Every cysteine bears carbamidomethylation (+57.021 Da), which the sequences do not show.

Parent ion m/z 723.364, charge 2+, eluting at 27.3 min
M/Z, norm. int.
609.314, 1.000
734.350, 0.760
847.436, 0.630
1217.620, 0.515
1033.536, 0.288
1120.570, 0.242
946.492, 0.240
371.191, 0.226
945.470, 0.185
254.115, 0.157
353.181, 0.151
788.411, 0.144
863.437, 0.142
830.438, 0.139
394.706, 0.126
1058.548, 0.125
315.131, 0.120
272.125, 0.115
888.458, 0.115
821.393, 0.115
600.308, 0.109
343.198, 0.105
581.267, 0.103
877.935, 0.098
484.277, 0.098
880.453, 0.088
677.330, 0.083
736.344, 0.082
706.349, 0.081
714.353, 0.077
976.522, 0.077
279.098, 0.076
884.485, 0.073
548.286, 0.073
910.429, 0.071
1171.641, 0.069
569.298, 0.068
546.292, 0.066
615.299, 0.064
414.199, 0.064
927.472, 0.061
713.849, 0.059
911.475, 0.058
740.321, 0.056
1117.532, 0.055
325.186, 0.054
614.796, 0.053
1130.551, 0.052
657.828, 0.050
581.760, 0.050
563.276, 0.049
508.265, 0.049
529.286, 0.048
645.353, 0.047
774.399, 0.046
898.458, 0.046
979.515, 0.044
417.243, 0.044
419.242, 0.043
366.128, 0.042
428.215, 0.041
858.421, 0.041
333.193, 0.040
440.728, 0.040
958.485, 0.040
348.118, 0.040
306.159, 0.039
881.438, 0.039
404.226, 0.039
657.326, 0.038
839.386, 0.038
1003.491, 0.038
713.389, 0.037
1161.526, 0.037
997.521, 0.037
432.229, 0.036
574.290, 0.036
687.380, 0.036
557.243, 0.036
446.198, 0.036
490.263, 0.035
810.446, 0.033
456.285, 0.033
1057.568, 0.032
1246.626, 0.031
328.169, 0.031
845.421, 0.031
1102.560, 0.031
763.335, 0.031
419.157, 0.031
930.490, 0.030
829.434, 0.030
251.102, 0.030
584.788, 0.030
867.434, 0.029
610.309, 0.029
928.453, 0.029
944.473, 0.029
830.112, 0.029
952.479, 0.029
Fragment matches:
- y2 +MR, 306.159
- y3 +I, 419.242
- y4 +E, 548.286
- y5 +E, 677.330
- y6 +G, 734.350
- y7 +I, 847.436
- y9 +SV, 1033.536
- y10 +S, 1120.570
- y11 +P, 1217.620
- y11^2+, 609.314
- b9, 898.458
- y9-H2O^2+, 508.265
- y10-H2O, 1102.560
- y11-H2O^2+, 600.308
- internal PSS-H2O, 254.115
- internal PSS, 272.125
- internal VPSS, 371.191
- internal PSSVI, 484.277
Peptide matches: {"EVPSSVIGEEIMR": "good, 90%"}
Chemical formula: C61H104N16O22S
Explained intensity: 47%
Bonds covered: 9 of 12
Protein: Transcriptional repressor NrdR (nrdR, Q1D346)
Residues: 102-114
Precursor neutral mass: 1444.713 Da
Another precursor seems to contribute: DAQVLGLSTDSEFVHHAWR/3 at m/z 723.35, with b3 315.131, b4 414.199, y4 569.298, y5 706.349

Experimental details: organism=Myxococcus xanthus DK 1622. Sample conditions: strain: DK1622 background; material: cells. Digestion was done with trypsin. The instrument was Orbitrap Exploris 480, and the fragmentation method was HCD.